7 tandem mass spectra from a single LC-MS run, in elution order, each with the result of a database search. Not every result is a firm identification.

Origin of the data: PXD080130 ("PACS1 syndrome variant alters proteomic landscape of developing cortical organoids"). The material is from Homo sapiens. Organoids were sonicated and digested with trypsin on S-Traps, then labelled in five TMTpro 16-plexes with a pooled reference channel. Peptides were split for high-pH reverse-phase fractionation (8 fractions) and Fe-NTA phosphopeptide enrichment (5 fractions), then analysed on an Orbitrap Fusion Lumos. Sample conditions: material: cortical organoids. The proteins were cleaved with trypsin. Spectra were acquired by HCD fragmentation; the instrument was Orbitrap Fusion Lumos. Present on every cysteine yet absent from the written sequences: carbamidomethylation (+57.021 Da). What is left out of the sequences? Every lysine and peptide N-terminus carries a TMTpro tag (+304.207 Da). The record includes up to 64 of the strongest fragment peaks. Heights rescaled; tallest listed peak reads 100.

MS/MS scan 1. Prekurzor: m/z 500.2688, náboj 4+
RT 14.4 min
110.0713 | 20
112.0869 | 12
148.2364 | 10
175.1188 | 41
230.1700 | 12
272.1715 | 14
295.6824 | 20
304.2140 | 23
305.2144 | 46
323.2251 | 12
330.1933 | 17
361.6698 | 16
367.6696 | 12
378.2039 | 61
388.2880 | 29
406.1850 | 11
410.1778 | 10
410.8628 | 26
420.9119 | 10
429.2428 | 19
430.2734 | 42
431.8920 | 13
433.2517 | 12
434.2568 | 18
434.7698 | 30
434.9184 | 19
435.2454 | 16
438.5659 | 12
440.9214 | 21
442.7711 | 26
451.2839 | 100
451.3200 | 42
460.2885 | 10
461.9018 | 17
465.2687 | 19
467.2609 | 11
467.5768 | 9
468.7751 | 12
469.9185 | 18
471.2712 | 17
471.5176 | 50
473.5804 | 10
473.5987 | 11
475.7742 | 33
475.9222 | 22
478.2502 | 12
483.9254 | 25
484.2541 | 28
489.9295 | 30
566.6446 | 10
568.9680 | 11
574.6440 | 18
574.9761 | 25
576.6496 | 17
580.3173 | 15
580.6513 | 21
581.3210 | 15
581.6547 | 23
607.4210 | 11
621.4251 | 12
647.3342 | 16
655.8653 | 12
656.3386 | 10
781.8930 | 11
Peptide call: ERS[+79.9663]HERPDRK
Posterior probability: 99%
Modifications: phosphorylation on S3
Molecular formula: C68[13C]14H139N24[15N]4O27P
Residues whose order the peaks leave open: S3-D8
What each peak is:
305.2144 → tag ion
451.3200 → y1+
475.7742 → precursor-H3PO4++++
304.2140 → y2++
110.0713 → Imm-H
295.6824 → b2++
434.2568 → b1+
330.1933 → b3-H3PO4++
647.3342 → b8-H3PO4++
112.0869 → Imm-R-NH3
655.8653 → y8-H3PO4++
607.4210 → y2+

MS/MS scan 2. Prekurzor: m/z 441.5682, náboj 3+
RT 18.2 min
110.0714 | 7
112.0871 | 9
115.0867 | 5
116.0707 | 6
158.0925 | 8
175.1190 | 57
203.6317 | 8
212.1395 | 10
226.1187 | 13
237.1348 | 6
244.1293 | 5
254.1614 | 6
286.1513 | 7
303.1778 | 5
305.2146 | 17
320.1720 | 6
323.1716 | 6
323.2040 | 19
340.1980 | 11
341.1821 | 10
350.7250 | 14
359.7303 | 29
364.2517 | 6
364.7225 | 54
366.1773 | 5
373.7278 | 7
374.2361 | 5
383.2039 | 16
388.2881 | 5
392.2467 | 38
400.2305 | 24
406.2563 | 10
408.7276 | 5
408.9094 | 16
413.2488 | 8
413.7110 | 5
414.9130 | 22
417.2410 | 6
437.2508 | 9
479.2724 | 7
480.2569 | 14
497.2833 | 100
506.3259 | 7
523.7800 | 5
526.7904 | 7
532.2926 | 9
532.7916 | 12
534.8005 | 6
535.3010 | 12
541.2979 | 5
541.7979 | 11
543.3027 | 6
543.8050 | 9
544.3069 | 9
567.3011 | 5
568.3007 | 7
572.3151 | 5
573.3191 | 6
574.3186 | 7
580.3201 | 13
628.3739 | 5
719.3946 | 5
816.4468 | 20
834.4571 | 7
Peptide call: SPRT[+79.9663]PPQR
Posterior probability: 99%
Modifications: phosphorylation on T4
Molecular formula: C47[13C]7H93N16[15N]2O18P
Residues whose order the peaks leave open: P2-R3
What each peak is:
497.2833 → y4+
175.1190 → y1+
364.7225 → b4-H3PO4++
392.2467 → b1+
400.2305 → y3+
323.2040 → b3++
305.2146 → tag ion
383.2039 → y3-NH3+
408.9094 → precursor-H3PO4+++
480.2569 → y4-NH3+
580.3201 → y5-H3PO4+
226.1187 → int(PQ)
112.0871 → Imm-R-NH3
158.0925 → y1-NH3+
413.2488 → b5-H3PO4++
479.2724 → y4-H2O+
286.1513 → y2-NH3+
364.2517 → a1+
323.1716 → int(PPQ)
417.2410 → y7-H3PO4++
254.1614 → int(PR)
303.1778 → y2+
413.7110 → b4++
628.3739 → b3-NH3+

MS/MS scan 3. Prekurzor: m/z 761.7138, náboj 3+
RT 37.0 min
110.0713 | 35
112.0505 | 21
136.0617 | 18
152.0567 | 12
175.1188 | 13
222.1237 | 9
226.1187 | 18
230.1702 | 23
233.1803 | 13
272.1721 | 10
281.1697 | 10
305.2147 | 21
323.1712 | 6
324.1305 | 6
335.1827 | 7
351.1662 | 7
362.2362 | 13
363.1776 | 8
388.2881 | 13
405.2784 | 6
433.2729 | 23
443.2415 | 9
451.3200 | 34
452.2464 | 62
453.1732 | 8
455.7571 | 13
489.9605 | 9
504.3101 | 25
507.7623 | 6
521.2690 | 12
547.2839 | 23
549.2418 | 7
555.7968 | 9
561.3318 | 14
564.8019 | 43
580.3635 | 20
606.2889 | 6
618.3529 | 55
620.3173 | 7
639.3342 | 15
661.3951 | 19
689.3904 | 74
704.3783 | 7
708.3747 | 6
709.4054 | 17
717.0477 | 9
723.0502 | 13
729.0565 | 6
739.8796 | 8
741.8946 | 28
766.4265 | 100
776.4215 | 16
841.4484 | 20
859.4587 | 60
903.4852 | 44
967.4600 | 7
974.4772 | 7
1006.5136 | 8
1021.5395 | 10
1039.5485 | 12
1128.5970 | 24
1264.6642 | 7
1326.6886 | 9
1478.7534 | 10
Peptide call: GAAGGAST[+79.9663]PTPQHGEEK
Posterior probability: 80%
Lower-ranked matches: GAAGGASTPT[+79.9663]PQHGEEK [15%]
Same sequence; the site is what is uncertain.
What each peak is (best match):
766.4265 → y4+
689.3904 → b6+
452.2464 → y5++
859.4587 → b8-H3PO4+
618.3529 → b5+
903.4852 → y5+
564.8019 → y7++
110.0713 → Imm-H
451.3200 → y1+
504.3101 → b3+
1128.5970 → y7+
433.2729 → b2+
305.2147 → tag ion
580.3635 → y2+
661.3951 → a6+
226.1187 → int(PQ)
709.4054 → y3+
776.4215 → b7+
561.3318 → b4+
362.2362 → b1+
1326.6886 → y9+
443.2415 → y5-H2O++
555.7968 → y7-H2O++
363.1776 → int(PQH)
453.1732 → int(HGEE)
549.2418 → int(PQHGE)
507.7623 → y6-NH3++
405.2784 → a2+
729.0565 → precursor-H3PO4+++
324.1305 → int(HGE)

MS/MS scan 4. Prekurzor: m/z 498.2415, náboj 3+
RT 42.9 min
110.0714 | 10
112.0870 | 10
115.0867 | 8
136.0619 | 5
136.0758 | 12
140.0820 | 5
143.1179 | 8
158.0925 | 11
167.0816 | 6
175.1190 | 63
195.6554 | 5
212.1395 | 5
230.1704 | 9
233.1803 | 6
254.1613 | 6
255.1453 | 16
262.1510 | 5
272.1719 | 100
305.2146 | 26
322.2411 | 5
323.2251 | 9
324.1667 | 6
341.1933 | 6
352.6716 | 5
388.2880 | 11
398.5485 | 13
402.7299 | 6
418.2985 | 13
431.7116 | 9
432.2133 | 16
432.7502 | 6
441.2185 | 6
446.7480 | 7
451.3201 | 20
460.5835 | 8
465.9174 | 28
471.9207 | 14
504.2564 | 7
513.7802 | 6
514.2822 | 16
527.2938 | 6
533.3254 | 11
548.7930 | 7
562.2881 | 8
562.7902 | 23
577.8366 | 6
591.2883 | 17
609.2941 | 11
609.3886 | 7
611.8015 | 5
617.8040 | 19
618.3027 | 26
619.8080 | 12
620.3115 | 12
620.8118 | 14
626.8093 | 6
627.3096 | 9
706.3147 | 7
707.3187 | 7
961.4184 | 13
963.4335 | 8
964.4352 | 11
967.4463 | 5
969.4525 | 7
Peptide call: IDRDSYS[+79.9663]PR
Posterior probability: 99%
Modifications: phosphorylation on S7
Molecular formula: C54[13C]7H99N16[15N]2O23P
Residues whose order the peaks leave open: R3-D4, S5-S7
What each peak is:
272.1719 → y2+
175.1190 → y1+
305.2146 → tag ion
591.2883 → y5-H3PO4+
255.1453 → y2-NH3+
418.2985 → b1+
136.0758 → Imm-Y
158.0925 → y1-NH3+
533.3254 → b2+
112.0870 → Imm-R-NH3
431.7116 → y7-H3PO4++
562.2881 → b7-H3PO4++
504.2564 → y4-H3PO4+
706.3147 → y6-H3PO4+
341.1933 → y3-H3PO4+
254.1613 → y2-H2O+
402.7299 → b4++

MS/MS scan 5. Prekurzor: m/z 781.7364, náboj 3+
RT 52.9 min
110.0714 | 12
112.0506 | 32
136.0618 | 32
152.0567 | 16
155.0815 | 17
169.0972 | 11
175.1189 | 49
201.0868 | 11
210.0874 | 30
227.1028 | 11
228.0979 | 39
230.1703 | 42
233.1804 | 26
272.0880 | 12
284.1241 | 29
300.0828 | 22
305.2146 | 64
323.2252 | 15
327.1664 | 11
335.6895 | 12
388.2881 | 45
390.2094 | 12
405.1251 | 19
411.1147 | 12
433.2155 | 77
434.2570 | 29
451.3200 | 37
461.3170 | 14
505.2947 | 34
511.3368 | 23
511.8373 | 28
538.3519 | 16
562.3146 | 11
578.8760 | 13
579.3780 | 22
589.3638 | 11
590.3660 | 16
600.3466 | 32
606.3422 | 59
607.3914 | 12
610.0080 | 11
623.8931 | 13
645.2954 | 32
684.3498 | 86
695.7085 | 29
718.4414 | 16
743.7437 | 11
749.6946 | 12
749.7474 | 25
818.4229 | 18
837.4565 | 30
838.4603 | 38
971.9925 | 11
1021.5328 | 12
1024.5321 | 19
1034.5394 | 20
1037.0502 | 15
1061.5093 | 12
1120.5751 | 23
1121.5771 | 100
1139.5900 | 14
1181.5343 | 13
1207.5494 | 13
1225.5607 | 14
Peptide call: GVQKPAGPSTS[+79.9663]PDGNSR
Posterior probability: 70%
Lower-ranked matches: GVQKPAGPS[+79.9663]TSPDGNSR [10%]; GVQKPAGPST[+79.9663]SPDGNSR [10%]
Same sequence; the site is what is uncertain.
What each peak is (best match):
433.2155 → y4+
305.2146 → tag ion
175.1189 → y1+
645.2954 → y6+
511.8373 → b4++ M+1
511.3368 → b4++
623.8931 → b7++
589.3638 → b3+

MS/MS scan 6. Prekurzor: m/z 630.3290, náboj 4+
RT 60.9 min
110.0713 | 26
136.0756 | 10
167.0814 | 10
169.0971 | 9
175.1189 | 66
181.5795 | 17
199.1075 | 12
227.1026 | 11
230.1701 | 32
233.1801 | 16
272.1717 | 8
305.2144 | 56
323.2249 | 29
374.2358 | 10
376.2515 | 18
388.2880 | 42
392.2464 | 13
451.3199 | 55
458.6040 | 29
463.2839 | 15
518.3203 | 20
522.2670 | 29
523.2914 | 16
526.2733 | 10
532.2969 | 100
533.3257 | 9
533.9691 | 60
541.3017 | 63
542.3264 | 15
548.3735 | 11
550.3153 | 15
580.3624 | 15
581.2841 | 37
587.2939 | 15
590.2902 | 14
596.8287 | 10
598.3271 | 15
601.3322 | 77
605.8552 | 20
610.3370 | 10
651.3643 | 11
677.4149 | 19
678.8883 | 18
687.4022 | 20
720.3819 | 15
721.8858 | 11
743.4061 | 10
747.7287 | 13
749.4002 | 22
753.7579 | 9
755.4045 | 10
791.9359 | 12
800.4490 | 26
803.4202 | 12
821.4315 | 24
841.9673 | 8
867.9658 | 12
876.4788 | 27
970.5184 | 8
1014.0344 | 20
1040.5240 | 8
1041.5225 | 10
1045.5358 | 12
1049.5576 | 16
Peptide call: ASSTST[+79.9663]PEPTRKPWER
Posterior probability: 85%
Lower-ranked matches: ASSTS[+79.9663]TPEPTRKPWER [15%]
Same sequence; the site is what is uncertain.
Modifications: phosphorylation on T6
Molecular formula: C94[13C]14H175N26[15N]4O36P
Residues whose order the peaks leave open: S5-T6, P7-E8, P9-K12, P13-E15
What each peak is (best match):
175.1189 → y1+
533.9691 → y10+++
305.2144 → tag ion
458.6040 → y8+++
800.4490 → y10++
821.4315 → b6-H3PO4+
687.4022 → y8++
678.8883 → y8-NH3++
376.2515 → b1+
587.2939 → y4+
463.2839 → b2+
550.3153 → b3+
720.3819 → b5-H2O+
791.9359 → y10-NH3++
651.3643 → b4+
743.4061 → y9-NH3++
841.9673 → y11-H3PO4++

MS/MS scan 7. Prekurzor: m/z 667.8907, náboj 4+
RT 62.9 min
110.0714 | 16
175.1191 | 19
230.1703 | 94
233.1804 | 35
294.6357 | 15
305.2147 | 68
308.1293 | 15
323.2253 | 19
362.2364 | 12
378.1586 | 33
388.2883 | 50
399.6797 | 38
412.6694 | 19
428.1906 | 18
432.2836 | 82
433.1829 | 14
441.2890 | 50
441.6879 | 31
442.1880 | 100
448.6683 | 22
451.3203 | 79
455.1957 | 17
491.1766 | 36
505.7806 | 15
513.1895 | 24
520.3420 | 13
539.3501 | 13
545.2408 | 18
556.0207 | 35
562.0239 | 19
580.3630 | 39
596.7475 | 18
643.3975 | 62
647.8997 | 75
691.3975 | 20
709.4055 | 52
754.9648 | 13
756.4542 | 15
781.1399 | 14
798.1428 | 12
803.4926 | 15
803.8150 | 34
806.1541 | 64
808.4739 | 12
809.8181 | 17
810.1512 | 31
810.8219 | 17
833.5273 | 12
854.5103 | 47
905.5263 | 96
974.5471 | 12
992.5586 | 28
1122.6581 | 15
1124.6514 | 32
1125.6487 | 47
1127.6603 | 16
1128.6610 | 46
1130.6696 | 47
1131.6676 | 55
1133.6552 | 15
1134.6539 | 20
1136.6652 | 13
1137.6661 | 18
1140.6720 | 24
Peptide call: GKS[+79.9663]PVSKSPVEEK
Posterior probability: 95%
Modifications: phosphorylation on S3
Molecular formula: C91[13C]28H203N20[15N]8O36P
Residues whose order the peaks leave open: K2-S3, P4-V5, S6-K7
What each peak is:
905.5263 → y5+
432.2836 → b3-H3PO4++
451.3203 → y1+
305.2147 → tag ion
643.3975 → precursor-H3PO4++++
709.4055 → y3+
854.5103 → y10++
580.3630 → y2+
992.5586 → y6+
691.3975 → y3-H2O+
756.4542 → y8++
803.4926 → int(PVSKS)
833.5273 → b8-H3PO4++
808.4739 → y4+
362.2364 → b1+
974.5471 → y6-H2O+